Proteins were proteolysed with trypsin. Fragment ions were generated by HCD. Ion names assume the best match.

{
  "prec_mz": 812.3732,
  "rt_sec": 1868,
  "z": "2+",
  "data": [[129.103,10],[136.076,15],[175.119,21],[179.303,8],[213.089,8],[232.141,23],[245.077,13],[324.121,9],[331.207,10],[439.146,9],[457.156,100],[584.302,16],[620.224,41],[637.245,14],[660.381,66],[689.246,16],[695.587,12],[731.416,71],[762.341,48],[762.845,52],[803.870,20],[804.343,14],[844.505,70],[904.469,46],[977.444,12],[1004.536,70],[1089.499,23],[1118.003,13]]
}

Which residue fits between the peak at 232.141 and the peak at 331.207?
It works out to 99.066, which fits valine (V) (residue mass 99.068).

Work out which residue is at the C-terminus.
Arginine, i.e. R.

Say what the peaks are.
mz,ion
175.119,y1 +R
232.141,y2 +G
331.207,y3 +V
660.381,y6 +SNK
731.416,y7 +A
844.505,y8 +L
1004.536,y9 +C(cam)
584.302,y10^2+ +Y
213.089,b2 +(pyro)-QT
457.156,b4 +ED
620.224,b5 +Y
324.121,b3-H2O
439.146,b4-H2O
803.870,precursor-NH3^2+
245.077,internal ED
136.076,immonium Y

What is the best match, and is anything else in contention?
(pyro)-QTEDYC(cam)LASNKVGR (confidence 99%)

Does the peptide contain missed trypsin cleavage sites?
missed=1; after K11.

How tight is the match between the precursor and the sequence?
From the calculated m/z, 812.3752, an error of -2.5 ppm follows.

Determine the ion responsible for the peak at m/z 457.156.
m/z 457.156 is labelled b4, which refers to the first 4 residues (QTED), charge 1+.